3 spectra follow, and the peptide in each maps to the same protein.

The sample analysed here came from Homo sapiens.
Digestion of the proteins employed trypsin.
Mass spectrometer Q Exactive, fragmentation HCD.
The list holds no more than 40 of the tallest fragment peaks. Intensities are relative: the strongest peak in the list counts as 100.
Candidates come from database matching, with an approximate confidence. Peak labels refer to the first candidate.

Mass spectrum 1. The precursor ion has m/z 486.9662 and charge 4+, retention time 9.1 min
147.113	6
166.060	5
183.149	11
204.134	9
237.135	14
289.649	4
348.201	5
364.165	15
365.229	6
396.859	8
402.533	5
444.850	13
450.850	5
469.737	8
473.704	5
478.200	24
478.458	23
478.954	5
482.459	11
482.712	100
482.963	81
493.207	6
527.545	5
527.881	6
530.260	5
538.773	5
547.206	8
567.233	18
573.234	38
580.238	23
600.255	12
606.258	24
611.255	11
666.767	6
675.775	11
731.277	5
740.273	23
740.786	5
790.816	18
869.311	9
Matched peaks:
147.113  y1
204.134  y2
237.135  int. VH
289.649  b5-NH3++
348.201  b3-NH3
364.165  y3
365.229  b3
402.533  b10+++
450.850  y11+++
482.459  p-H2O++++
482.712  p-NH3++++
482.963  p-NH3++++ isotope
493.207  y4
527.545  y13+++
527.881  y13+++ isotope
530.260  b9-NH3++
538.773  b9++
547.206  y9++
573.234  y14+++
580.238  y5
600.255  b15+++
606.258  y15+++
611.255  y10++
666.767  y11-H2O++
675.775  y11++
740.273  y6
790.816  y13++
869.311  y7
Ranked matches:
- KVHTEEKSHEC(+57.02)SEC(+57.02)GK (prob. 90%)

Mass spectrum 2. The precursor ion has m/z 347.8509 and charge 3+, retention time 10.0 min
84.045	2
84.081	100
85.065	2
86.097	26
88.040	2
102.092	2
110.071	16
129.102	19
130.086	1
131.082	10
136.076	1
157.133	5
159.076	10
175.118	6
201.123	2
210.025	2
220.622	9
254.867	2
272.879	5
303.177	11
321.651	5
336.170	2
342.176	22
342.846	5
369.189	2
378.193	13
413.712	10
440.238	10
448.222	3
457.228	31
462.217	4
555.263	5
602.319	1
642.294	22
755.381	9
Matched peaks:
84.045  imm(Q-NH3)
84.081  imm(K-NH3)
86.097  imm(L/I)
88.040  imm(D)
110.071  imm(H)
131.082  int. SA-CO
159.076  int. SA
175.118  y1
201.123  int. LS
220.622  y3++
303.177  y2
321.651  y5++
342.176  p-NH3+++
369.189  y6-H2O++
378.193  y6++
413.712  y7++
440.238  y3
448.222  y8-H2O++
457.228  y8++
555.263  y4
602.319  b6
642.294  y5
755.381  y6
Ranked matches:
- KSALSDHQR (prob. 90%)

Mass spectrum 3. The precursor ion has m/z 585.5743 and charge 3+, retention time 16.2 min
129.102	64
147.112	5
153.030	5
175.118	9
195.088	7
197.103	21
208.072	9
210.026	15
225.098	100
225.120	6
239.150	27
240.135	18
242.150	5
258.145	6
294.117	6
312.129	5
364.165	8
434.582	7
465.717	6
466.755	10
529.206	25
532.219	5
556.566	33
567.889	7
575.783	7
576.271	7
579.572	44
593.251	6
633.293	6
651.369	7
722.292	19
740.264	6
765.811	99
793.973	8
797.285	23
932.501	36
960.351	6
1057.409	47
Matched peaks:
129.102  y1-H2O
147.112  y1
197.103  a2
225.098  b2
240.135  int. EK-H2O
258.145  int. EK
294.117  b3-H2O
312.129  b3
364.165  y3
529.206  y9++
556.566  y14+++
579.572  p-H2O+++
593.251  y10++
722.292  y12++
740.264  y6
765.811  y13++
797.285  y7
960.351  y8
1057.409  y9
Ranked matches:
- SHSEEKPYGC(+57.02)SEC(+57.02)GK (prob. 99%)

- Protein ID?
  RB-associated KRAB zinc finger protein (RBAK, Q9NYW8).

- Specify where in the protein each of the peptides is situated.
  KSALSDHQR (385-393), KVHTEEKSHECSECGK (477-492), SHSEEKPYGCSECGK (560-574).

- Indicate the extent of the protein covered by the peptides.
  Of 714 residues, they cover 40 (6%).